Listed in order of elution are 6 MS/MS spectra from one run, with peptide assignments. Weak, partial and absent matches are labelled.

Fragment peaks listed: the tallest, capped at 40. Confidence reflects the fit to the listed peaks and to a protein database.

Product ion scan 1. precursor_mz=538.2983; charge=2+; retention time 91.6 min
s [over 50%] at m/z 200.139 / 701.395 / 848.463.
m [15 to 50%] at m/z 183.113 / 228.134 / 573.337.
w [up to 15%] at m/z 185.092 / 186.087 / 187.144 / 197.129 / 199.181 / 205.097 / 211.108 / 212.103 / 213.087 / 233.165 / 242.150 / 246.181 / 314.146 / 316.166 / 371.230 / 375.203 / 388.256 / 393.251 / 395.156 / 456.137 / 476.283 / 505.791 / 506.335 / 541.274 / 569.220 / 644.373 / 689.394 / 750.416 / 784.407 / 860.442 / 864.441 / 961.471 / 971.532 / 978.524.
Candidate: NLFGAGQQLK [0.99]
Formula: C48H78N14O14
Mass error: -0.1 ppm
Matched intensity: 64%
Observed mass: 1074.582 Da
Explained peaks: y3 388.256 | y5 573.337 | y6 644.373 | y7 701.395 | y8 848.463 | b2 228.134 | b3 375.203 | y3-NH3 371.230 | b2-NH3 211.108 | a2 200.139 | int. GQ 186.087 | int. FG 205.097 | int. QL 242.150 | int. GQQ 314.146

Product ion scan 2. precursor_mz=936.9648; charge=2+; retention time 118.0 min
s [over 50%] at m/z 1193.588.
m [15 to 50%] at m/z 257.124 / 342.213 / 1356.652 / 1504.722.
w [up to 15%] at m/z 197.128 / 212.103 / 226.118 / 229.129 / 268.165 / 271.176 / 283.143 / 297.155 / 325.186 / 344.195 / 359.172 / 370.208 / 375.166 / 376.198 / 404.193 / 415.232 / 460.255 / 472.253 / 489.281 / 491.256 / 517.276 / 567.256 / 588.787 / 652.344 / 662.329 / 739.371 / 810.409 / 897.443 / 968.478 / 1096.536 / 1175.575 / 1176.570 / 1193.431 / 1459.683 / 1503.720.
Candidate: AGAGIFYPQASATFSQTR [0.99]
Formula: C84H125N23O26
Mass error: -0.8 ppm
Matched intensity: 79%
Observed mass: 1871.915 Da
Explained peaks: y4 491.256 | y6 739.371 | y7 810.409 | y8 897.443 | y9 968.478 | y10 1096.536 | y11 1193.588 | y12 1356.652 | y13 1503.720 | b4 257.124 | b5 370.208 | b6 517.276 | y11-H2O 1175.575 | y11-NH3 1176.570 | y11-NH3^2 588.787 | b7-H2O 662.329 | a4 229.129 | a5 342.213 | a6 489.281 | int. PQ 226.118 | int. PQA 297.155 | y13 isotope 1504.722

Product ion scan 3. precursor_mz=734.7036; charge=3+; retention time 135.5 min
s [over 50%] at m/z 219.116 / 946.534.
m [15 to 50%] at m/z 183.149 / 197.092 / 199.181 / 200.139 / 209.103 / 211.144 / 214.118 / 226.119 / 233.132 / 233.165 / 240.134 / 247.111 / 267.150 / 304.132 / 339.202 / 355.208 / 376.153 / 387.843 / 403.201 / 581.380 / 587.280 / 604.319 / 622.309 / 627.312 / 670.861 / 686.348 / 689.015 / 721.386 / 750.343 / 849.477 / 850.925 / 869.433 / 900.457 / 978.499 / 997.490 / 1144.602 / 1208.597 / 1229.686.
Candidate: M[Oxidation]VGVVGSDFGKEHFDLLHAK [0.90]
Formula: C99H152N26O29S
Mass error: -2.2 ppm
Matched intensity: 39%
Observed mass: 2201.089 Da
Explained peaks: y3 355.208 | y5 581.380 | y12^2 721.386 | y15^2 850.925 | y16^2 900.457 | y18^2 978.499 | b2 247.111 | b3 304.132 | b4 403.201 | y2-H2O 200.139 | b3-CH4SO 240.134 | b4-CH4SO 339.202 | a2 219.116

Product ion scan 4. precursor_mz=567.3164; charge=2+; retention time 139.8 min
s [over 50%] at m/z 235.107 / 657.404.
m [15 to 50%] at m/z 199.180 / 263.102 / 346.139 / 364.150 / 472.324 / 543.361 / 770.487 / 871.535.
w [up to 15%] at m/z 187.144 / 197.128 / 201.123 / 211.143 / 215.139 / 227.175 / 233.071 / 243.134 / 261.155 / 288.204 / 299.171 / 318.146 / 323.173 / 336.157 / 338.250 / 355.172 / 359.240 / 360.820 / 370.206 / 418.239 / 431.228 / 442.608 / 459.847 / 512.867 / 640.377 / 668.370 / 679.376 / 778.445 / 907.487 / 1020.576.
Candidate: DFTINALALR [0.90]
Formula: C51H84N14O15
Mass error: -5.1 ppm
Matched intensity: 78%
Observed mass: 1132.618 Da
Explained peaks: y2 288.204 | y3 359.240 | y4 472.324 | y5 543.361 | y6 657.404 | y7 770.487 | y8 871.535 | b2 263.102 | b3 364.150 | y6-NH3 640.377 | b3-H2O 346.139 | a2 235.107 | a3 336.157 | int. TI-CO 187.144 | int. TI-H2O 197.128 | int. TI 215.139 | int. INA 299.171 | int. NALA 370.206
Probable co-eluting peptide: ILEVFGTLGGK [z=2] - b2 227.175 | y3 261.155 | y7 679.376 | y8 778.445 | y9 907.487 | y10 1020.576

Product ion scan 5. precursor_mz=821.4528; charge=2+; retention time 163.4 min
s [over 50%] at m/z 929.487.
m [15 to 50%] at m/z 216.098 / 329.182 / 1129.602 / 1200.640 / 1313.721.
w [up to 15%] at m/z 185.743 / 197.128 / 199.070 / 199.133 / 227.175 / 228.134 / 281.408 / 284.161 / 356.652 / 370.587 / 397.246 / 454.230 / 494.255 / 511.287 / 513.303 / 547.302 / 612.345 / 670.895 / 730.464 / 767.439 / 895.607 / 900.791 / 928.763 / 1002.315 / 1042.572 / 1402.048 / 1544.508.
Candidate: TNILASIPVGEAMLGR [0.90]
Formula: C71H124N20O22S
Mass error: -0.6 ppm
Matched intensity: 80%
Observed mass: 1640.891 Da
Explained peaks: y5 547.302 | y9 929.487 | y10 1042.572 | y11 1129.602 | y12 1200.640 | y13 1313.721 | b2 216.098 | b3 329.182 | b5 513.303 | b2-NH3 199.070 | int. PV 197.128 | int. IL 227.175 | int. NI 228.134 | int. SIPV 397.246 | int. PVGEA 454.230

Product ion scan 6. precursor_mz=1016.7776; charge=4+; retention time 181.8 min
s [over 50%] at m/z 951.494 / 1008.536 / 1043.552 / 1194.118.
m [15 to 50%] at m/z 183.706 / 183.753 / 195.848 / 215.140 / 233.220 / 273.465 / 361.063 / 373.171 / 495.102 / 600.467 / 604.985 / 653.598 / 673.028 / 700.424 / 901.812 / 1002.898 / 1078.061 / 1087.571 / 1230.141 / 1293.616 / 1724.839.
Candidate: GPNRPVVPEQDRADVLSALASVDAVTLFDDDTPETLIK [0.60]
Observed mass: 4063.081 Da
Explained peaks: y6 700.424 | y11 1293.616 | b18^2 951.494 | b20^2 1043.552 | b23^2 1194.118 | b21-H2O^2 1078.061 | int. ASVD 373.171

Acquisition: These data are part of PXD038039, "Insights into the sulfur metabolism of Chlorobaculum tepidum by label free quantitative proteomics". The material is from Chlorobaculum tepidum TLS. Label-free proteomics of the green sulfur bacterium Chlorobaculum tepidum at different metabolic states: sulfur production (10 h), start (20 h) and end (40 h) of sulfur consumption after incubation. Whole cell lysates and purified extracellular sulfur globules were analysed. Proteolytic enzyme: trypsin. Fragmentation was done with HCD.